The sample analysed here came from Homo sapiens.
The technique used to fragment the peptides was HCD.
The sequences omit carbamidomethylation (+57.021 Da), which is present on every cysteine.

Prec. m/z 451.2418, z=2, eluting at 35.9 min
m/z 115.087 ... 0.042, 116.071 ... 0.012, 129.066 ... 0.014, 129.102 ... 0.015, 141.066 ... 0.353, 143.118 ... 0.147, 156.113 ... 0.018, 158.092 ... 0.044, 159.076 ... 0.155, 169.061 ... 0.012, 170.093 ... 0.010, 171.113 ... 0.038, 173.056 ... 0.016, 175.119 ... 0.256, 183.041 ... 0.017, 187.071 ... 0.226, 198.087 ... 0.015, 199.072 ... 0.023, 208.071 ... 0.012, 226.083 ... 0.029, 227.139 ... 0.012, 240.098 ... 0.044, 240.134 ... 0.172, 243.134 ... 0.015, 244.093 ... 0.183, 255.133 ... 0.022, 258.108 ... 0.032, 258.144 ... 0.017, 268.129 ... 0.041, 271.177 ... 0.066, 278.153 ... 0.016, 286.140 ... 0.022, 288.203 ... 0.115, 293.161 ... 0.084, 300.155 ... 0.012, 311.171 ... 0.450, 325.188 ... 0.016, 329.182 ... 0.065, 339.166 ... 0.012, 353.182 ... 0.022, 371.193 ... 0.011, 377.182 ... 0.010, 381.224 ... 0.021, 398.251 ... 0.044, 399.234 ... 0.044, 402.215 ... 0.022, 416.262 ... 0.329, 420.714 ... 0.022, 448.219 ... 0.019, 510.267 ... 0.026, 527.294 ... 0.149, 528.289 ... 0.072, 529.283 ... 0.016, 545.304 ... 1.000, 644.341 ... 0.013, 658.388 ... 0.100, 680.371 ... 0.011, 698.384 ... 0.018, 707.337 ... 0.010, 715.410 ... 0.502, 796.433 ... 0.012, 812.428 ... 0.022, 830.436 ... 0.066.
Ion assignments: 175.119: y1 +R, 288.203: y2 +L, 416.262: y3 +Q, 545.304: y4 +E, 658.388: y5 +L, 715.410: y6 +G, 830.436: y7 +D, 187.071: b2 +AD, 244.093: b3 +G, 158.092: y1-NH3, 271.177: y2-NH3, 398.251: y3-H2O, 399.234: y3-NH3, 527.294: y4-H2O, 698.384: y6-NH3, 812.428: y7-H2O, 169.061: b2-H2O, 226.083: b3-H2O, 339.166: b4-H2O, 159.076: a2, 143.118: int. GL-CO, 171.113: int. GL, 173.056: int. DG, 240.098: int. EQ-H2O, 243.134: int. LE, 258.108: int. EQ, 286.140: int. DGL, 300.155: int. GLE, 353.182: int. LEQ-H2O, 371.193: int. LEQ
Peptide: ADGLEQLR (confident, 99%)
PTMs: none
Molecular formula: C37H64N12O14
Intensity explained: 69%
Precursor neutral mass: 900.469 Da